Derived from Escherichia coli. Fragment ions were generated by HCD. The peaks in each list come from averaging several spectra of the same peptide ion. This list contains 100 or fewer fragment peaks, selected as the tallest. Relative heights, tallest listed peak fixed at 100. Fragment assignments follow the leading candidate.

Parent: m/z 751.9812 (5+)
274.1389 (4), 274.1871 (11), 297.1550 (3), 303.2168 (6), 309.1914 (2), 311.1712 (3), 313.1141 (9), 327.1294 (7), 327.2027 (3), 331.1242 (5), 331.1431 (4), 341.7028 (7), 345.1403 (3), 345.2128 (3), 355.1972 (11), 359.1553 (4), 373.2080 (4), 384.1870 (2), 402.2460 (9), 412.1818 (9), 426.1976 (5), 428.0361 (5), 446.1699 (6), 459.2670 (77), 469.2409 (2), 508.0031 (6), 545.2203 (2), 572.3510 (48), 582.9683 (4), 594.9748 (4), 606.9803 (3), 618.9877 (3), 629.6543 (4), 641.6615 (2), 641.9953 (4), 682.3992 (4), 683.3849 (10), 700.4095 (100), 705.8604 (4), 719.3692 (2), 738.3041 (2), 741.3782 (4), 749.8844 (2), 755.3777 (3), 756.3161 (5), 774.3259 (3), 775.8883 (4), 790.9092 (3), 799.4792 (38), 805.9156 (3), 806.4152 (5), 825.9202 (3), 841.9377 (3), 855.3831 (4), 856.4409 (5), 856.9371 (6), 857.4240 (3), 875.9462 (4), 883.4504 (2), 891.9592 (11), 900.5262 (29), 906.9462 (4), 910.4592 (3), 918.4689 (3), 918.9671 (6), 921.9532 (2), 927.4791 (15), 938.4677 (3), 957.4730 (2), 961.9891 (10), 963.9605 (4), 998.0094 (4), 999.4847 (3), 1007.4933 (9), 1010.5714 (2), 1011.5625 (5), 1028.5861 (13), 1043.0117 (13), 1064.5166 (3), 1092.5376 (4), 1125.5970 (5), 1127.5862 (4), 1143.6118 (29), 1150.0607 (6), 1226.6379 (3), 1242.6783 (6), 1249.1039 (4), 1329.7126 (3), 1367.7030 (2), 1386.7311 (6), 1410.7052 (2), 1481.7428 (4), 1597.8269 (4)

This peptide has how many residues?
A total of 37 residues.

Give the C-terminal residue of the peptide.
Arginine, symbol R.

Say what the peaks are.
274.19 y(2) +VR; 402.25 y(3) +Q; 459.27 y(4) +G; 572.35 y(5) +L; 700.41 y(6) +Q; 799.48 y(7) +V; 900.53 y(8) +T; 1028.59 y(9) +Q; 1143.61 y(10) +D; 1242.68 y(11) +V; 1329.71 y(12) +S; 1386.73 y(13) +G; 274.14 b(3) +ATT; 373.21 b(4) +V; 938.47 b(10); 749.88 b(15)++; 1597.83 b(16) +V; 856.44 b(17)++ +N; 891.96 b(18)++ +A; 594.97 b(18)+++; 927.48 b(19)++ +A; 1007.49 b(20)++ +C[+57.0215]; 1043.01 b(21)++ +A; 1092.54 b(22)++ +V; 1150.06 b(23)++ +D; 683.38 y(6)-NH3; 1010.57 y(9)-H2O; 1011.56 y(9)-NH3; 1125.60 y(10)-H2O; 355.20 b(4)-H2O; 469.24 b(5)-H2O; 1481.74 b(15)-NH3; 741.38 b(15)-NH3++; 790.91 b(16)-NH3++; 883.45 b(18)-NH3++; 918.47 b(19)-H2O++; 918.97 b(19)-NH3++; 345.21 a(4); 327.13 internal-DQT-H2O; 331.12 internal-DAGS; 331.14 internal-C[+57.0215]AV; 345.14 internal-DQT; 359.16 internal-GSVD; 446.17 internal-C[+57.0215]AVD; 856.94 b(17)++ isotope

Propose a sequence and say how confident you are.
ATTVNGGTVHFKGEVVNAAC[+57.0215]AVDAGSVDQTVQLGQVR
Conf.: firm
Other candidates: none

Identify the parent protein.
Type-1 fimbrial protein, A chain (fimA, P04128), residues 25 to 61.

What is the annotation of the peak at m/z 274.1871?
Assignment for m/z 274.1871: y(2), i.e. the last 2 residues (VR), charge 1+.

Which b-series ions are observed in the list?
b3, b4, b10, b15, b16, b17, b18, b19, b20, b21, b22 and b23.

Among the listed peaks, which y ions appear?
y2, y3, y4, y5, y6, y7, y8, y9, y10, y11, y12 and y13.